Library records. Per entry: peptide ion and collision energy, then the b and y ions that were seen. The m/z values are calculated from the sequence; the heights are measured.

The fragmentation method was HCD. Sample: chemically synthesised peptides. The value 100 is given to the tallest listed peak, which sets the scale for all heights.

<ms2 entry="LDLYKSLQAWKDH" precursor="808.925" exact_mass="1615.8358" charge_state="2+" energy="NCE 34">
<mzs>156.077 229.118 271.104 342.202 399.199 505.266 556.796 585.278 633.361 638.328 656.315 694.870 720.393 752.383 784.374 833.477 897.458 961.535 984.490 1032.572 1112.585 1275.648</mzs>
<intensities>100 49 61 48 34 6 10 24 4 13 24 14 12 9 10 7 17 4 48 4 28 8</intensities>
<ann>"y1" "b2" "y2" "b3" "y3" "b4" "y9 2+" "y4" "b5" "y10 2+" "y5" "y11 2+" "b6" "y12 2+" "y6" "b7" "y7" "b8" "y8" "b9" "y9" "y10"</ann>
</ms2>

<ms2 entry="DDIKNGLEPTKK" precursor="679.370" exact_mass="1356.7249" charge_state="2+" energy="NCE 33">
<mzs>147.113 231.061 275.208 344.145 376.255 443.753 472.240 473.308 507.801 564.343 586.283 602.351 621.856 643.305 715.435 756.389 772.456 885.431 886.499 1014.594 1083.532</mzs>
<intensities>32 21 22 11 7 4 5 91 56 65 15 12 19 3 6 4 43 17 100 35 5</intensities>
<ann>"y1" "b2" "y2" "b3" "y3" "y8 2+" "b4" "y4" "y9 2+" "y10 2+" "b5" "y5" "y11 2+" "b6" "y6" "b7" "y7" "b8" "y8" "y9" "b10"</ann>
</ms2>

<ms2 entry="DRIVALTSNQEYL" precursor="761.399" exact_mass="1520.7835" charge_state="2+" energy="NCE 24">
<mzs>132.102 272.135 295.165 385.219 385.232 424.208 484.288 485.769 549.799 552.266 555.325 614.320 666.309 668.409 695.852 703.886 753.341 769.457 854.389 856.489 967.473 970.532 1038.510 1098.590 1227.633 1390.696</mzs>
<intensities>8 3 84 7 7 7 45 6 35 5 30 80 4 100 25 3 8 51 16 18 6 20 7 24 76 3</intensities>
<ann>"y1" "b2" "y2" "b3" "b7 2+" "y3" "b4" "b9 2+" "b10 2+" "y4" "b5" "b11 2+" "y5" "b6" "b12 2+" "y12 2+" "y6" "b7" "y7" "b8" "y8" "b9" "y9" "b10" "b11" "b12"</ann>
</ms2>

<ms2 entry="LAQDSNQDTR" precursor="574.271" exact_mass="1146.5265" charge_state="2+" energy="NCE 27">
<mzs>175.119 185.128 276.167 313.187 391.194 482.210 517.729 720.327 835.354 963.413 1034.450</mzs>
<intensities>31 31 46 12 10 62 14 32 100 54 13</intensities>
<ann>"y1" "b2" "y2" "b3" "y3" "y8 2+" "y9 2+" "y6" "y7" "y8" "y9"</ann>
</ms2>